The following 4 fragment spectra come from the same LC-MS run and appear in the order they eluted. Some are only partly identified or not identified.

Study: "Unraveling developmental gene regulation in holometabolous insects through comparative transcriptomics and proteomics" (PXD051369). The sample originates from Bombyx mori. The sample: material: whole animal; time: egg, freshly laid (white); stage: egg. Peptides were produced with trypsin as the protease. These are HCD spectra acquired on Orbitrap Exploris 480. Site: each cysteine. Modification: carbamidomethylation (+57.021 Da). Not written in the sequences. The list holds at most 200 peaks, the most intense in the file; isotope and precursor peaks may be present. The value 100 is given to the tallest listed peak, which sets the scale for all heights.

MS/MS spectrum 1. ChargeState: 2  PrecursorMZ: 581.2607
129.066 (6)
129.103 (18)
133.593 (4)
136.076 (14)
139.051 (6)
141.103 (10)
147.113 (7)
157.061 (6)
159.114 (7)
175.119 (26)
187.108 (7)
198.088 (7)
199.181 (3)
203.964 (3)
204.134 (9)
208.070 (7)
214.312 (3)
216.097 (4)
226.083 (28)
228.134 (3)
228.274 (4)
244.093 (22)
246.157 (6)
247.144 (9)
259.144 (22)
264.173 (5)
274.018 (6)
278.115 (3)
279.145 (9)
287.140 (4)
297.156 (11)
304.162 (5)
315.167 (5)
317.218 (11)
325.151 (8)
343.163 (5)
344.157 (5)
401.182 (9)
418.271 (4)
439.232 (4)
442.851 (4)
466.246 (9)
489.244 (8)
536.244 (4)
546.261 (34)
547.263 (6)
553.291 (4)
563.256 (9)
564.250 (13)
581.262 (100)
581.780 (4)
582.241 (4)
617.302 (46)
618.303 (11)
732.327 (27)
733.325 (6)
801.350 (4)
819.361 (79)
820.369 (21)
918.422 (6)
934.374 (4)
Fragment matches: 175.119 is y1, 489.244 is y5, 546.261 is y6, 617.302 is y7, 732.327 is y8, 819.361 is y9, 918.422 is y10, 157.061 is b2, 244.093 is b3, 343.163 is b4, 344.157 is y3-NH3, 401.182 is y9-H2O++, 139.051 is b2-H2O, 226.083 is b3-H2O, 325.151 is b4-H2O, 129.066 is a2, 216.097 is a3, 315.167 is a4, 581.262 is precursor++, 159.114 is internal SV-CO, 187.108 is internal SV, 547.263 is y6 iso1, 618.303 is y7 iso1, 733.325 is y8 iso1, 820.369 is y9 iso1
Proposed peptides:
- [Acetyl]-GGSVSDAGGAADR (confidence 85%)
Modifications: acetylation on the N-terminus; Calculated mass: 1160.5058 Da; Organism: Bombyx mori

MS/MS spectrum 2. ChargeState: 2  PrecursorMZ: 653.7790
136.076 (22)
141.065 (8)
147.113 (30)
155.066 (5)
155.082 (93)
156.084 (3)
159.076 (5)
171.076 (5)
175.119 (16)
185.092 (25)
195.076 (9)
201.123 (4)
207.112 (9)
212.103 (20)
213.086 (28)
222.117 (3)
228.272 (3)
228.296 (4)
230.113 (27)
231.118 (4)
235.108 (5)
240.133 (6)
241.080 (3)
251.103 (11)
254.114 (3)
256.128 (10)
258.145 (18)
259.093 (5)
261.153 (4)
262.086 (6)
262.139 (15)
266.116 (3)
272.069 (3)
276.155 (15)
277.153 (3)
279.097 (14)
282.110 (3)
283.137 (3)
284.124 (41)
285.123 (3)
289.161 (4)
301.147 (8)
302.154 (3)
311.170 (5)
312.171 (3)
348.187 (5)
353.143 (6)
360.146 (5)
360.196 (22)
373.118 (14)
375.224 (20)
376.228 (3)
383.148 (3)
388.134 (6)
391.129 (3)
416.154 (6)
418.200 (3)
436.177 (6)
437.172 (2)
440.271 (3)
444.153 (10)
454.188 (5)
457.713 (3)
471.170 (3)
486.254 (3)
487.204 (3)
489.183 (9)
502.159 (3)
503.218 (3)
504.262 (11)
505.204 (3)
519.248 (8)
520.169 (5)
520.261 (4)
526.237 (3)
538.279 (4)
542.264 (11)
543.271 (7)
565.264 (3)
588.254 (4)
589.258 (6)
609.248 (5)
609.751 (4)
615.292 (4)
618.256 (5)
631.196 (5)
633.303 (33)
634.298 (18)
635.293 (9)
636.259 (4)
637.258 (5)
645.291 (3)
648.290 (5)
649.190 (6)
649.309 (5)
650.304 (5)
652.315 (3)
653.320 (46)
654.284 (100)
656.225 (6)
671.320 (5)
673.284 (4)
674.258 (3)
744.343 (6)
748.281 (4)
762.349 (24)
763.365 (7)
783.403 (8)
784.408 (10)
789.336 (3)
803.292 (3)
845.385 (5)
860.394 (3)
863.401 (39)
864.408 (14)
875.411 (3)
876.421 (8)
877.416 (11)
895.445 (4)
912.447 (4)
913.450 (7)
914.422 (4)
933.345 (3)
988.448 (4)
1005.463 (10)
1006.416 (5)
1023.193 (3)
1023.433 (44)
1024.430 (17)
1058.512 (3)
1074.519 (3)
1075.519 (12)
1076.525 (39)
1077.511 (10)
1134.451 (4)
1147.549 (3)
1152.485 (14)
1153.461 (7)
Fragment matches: 147.113 is y1, 276.155 is y2, 375.224 is y3, 504.262 is y4, 633.303 is y5, 762.349 is y6, 863.401 is y7, 1023.433 is y8, 1152.485 is y9, 155.082 is b2, 284.124 is b3, 444.153 is b4, 674.258 is b6, 803.292 is b7, 258.145 is y2-H2O, 486.254 is y4-H2O, 615.292 is y5-H2O, 744.343 is y6-H2O, 845.385 is y7-H2O, 1006.416 is y8-NH3, 503.218 is y8-H2O++, 1134.451 is y9-H2O, 266.116 is b3-H2O, 656.225 is b6-H2O, 256.128 is a3, 241.080 is internal EE-H2O, 259.093 is internal EE, 262.086 is internal CT, 373.118 is internal ECT-H2O, 388.134 is internal EEE, 391.129 is internal ECT, 487.204 is internal EEEV, 489.183 is internal TEEE, 520.169 is internal ECTE, 156.084 is b2 iso1, 376.228 is y3 iso1, 864.408 is y7 iso1, 1024.430 is y8 iso1
Proposed peptides:
- [Delta:H(2)C(2)]-AGECTEEEVEK (confidence 85%)
Modifications: an acetaldehyde adduct on the N-terminus; Calculated mass: 1305.5395 Da

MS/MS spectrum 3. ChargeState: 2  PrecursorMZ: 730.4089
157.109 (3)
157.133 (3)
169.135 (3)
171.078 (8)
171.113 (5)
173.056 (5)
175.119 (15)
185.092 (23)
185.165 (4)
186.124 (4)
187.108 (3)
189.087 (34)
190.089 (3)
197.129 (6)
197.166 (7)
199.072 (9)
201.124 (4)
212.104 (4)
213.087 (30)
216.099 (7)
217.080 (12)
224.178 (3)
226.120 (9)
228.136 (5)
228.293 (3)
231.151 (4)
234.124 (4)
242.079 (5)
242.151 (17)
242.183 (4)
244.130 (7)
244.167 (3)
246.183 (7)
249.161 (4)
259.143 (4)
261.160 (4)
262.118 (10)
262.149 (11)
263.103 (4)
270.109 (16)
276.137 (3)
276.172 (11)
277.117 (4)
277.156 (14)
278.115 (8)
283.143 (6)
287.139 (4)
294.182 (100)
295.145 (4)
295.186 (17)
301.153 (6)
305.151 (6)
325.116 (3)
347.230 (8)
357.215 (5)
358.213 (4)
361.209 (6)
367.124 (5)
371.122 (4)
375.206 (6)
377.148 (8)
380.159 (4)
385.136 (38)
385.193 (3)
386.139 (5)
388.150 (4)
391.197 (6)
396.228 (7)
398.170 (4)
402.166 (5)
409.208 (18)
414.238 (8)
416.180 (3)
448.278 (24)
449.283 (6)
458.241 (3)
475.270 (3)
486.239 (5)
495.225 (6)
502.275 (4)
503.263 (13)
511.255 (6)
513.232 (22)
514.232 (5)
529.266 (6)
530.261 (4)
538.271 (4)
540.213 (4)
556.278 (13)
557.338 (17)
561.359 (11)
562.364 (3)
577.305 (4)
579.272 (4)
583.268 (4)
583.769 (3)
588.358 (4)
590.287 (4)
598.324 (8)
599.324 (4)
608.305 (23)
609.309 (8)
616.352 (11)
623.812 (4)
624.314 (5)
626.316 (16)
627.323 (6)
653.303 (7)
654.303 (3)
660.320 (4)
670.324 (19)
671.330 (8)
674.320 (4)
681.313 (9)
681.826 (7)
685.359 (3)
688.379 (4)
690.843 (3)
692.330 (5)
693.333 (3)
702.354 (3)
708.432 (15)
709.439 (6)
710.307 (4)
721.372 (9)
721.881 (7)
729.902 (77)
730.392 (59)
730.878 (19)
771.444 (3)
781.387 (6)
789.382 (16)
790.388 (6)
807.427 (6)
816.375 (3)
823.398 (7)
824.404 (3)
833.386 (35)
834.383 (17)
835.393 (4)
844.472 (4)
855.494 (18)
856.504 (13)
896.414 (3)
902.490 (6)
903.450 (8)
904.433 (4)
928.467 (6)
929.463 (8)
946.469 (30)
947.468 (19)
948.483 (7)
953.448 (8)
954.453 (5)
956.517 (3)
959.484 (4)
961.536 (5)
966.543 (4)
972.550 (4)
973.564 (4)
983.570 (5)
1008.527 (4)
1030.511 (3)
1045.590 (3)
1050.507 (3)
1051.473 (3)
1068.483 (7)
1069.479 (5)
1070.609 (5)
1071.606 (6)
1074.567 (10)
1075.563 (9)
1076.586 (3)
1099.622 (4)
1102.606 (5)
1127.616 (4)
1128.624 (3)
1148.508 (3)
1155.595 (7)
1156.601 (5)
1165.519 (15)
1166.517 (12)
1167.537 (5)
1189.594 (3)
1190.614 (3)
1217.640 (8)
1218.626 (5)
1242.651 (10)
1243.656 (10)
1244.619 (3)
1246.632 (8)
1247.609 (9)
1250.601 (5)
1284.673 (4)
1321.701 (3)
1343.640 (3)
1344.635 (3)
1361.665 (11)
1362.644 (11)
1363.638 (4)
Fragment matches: 361.209 is y3, 557.338 is y5, 688.379 is y6, 1045.590 is y9, 1102.606 is y10, 1217.640 is y11, 357.215 is b3, 414.238 is b4, 771.444 is b7, 902.490 is b8, 244.130 is y2-H2O, 224.178 is b2-H2O, 396.228 is b4-H2O
Proposed peptides:
- KIDGPFIMPVVDK at M+1 (confidence 60%)

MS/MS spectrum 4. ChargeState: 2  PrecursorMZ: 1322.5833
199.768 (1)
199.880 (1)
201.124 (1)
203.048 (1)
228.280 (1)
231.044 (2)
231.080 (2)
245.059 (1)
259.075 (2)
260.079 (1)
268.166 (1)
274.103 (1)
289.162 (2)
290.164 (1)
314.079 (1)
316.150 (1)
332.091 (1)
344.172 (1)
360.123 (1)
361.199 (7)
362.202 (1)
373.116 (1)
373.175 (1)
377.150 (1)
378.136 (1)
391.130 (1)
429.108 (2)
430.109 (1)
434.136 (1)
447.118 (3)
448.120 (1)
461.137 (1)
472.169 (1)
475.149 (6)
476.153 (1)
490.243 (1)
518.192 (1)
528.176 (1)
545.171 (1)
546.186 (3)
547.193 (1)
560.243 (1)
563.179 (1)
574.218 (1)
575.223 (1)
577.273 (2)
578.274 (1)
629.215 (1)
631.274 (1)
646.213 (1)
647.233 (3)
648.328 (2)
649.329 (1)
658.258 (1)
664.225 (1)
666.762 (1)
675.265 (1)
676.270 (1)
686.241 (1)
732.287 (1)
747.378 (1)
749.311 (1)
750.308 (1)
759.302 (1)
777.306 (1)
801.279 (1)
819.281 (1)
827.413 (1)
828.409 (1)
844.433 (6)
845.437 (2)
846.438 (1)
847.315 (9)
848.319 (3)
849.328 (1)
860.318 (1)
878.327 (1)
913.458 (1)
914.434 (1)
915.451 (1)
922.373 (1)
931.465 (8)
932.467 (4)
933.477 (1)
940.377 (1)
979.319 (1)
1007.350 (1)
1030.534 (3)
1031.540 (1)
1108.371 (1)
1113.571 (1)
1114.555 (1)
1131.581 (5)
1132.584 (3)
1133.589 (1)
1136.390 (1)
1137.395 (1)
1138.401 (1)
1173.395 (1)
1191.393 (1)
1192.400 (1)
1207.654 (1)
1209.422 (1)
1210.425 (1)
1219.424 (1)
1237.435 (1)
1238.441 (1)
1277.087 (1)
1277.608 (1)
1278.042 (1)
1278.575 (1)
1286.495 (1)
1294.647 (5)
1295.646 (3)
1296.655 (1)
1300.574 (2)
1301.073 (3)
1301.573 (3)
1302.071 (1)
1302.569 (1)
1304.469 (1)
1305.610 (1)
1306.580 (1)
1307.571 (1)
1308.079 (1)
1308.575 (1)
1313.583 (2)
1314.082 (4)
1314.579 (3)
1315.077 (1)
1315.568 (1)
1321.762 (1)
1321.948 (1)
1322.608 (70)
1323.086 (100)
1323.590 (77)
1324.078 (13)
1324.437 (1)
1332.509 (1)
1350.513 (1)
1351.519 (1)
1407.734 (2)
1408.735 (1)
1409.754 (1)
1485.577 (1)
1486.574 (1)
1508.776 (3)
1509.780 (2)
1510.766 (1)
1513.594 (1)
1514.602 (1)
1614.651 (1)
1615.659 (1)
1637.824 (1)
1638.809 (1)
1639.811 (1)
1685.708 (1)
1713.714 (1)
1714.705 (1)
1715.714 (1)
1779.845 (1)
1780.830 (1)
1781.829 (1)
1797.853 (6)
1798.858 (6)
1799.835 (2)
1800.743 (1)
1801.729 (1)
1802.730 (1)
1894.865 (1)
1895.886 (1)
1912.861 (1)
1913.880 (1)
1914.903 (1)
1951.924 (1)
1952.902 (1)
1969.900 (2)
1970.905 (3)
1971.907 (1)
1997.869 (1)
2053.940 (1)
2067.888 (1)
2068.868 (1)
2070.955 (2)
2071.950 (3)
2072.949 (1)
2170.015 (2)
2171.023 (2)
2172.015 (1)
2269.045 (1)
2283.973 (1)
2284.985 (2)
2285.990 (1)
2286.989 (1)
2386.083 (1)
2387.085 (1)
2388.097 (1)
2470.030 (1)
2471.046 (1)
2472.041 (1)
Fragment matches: 361.199 is y2, 490.243 is y3, 577.273 is y4, 747.378 is y6, 844.433 is y7, 931.465 is y8, 1030.534 is y9, 1131.581 is y10, 1294.647 is y11, 1407.734 is y12, 1508.776 is y13, 1637.824 is y14, 1797.853 is y15, 1912.861 is y16, 1969.900 is y17, 2070.955 is y18, 2170.015 is y19, 2386.083 is y21, 259.075 is b2, 360.123 is b3, 475.149 is b4, 574.218 is b5, 675.265 is b6, 732.287 is b7, 847.315 is b8, 1007.350 is b9, 1136.390 is b10, 1237.435 is b11, 1350.513 is b12, 1513.594 is b13, 1614.651 is b14, 1713.714 is b15, 1800.743 is b16, 2067.888 is b19, 2283.973 is b21, 2470.030 is b22, 344.172 is y2-NH3, 560.243 is y4-NH3, 827.413 is y7-NH3, 913.458 is y8-H2O, 914.434 is y8-NH3, 1113.571 is y10-H2O, 1114.555 is y10-NH3, 1277.608 is y11-NH3, 1779.845 is y15-H2O, 1780.830 is y15-NH3, 1894.865 is y16-H2O, 2053.940 is y18-NH3, 1219.424 is b11-H2O, 1332.509 is b12-H2O, 231.080 is a2, 1685.708 is a15, 1313.583 is precursor-H2O++, 1314.082 is precursor-NH3++, 201.124 is internal VT, 268.166 is internal PVA, 274.103 is internal TGD, 316.150 is internal TDV, 373.116 is internal CET-H2O, 373.175 is internal DVTG, 391.130 is internal CET, 434.136 is internal TGDC, 260.079 is b2 iso1, 362.202 is y2 iso1, 476.153 is b4 iso1, 575.223 is b5 iso1, 578.274 is y4 iso1, 676.270 is b6 iso1, 828.409 is y7-NH3 iso1, 845.437 is y7 iso1, 846.438 is y7 iso2, 848.319 is b8 iso1, 849.328 is b8 iso2, 932.467 is y8 iso1, 933.477 is y8 iso2, 1031.540 is y9 iso1, 1132.584 is y10 iso1, 1133.589 is y10 iso2, 1137.395 is b10 iso1, 1138.401 is b10 iso2, 1238.441 is b11 iso1, 1295.646 is y11 iso1, 1296.655 is y11 iso2, 1314.579 is precursor-NH3++ iso1, 1315.077 is precursor-NH3++ iso2, 1315.568 is precursor-NH3++ iso3, 1351.519 is b12 iso1, 1408.735 is y12 iso1, 1509.780 is y13 iso1, 1514.602 is b13 iso1, 1615.659 is b14 iso1, 1714.705 is b15 iso1, 1715.714 is b15 iso2, 1781.829 is y15-NH3 iso1, 1798.858 is y15 iso1, 1913.880 is y16 iso1, 1970.905 is y17 iso1, 1971.907 is y17 iso2, 2071.950 is y18 iso1, 2072.949 is y18 iso2, 2171.023 is y19 iso1, 2172.015 is y19 iso2, 2284.985 is b21 iso1, 2285.990 is b21 iso2, 2286.989 is b21 iso3, 2387.085 is y21 iso1, 2388.097 is y21 iso2, 2471.046 is b22 iso1, 2472.041 is b22 iso2
Proposed peptides:
- M[Oxidation]E[Dehydrated]TDVTGDCETLYTVSPVASEWR (confidence 75%)
- M[Oxidation]ETD[Dehydrated]VTGDCETLYTVSPVASEWR (confidence 15%)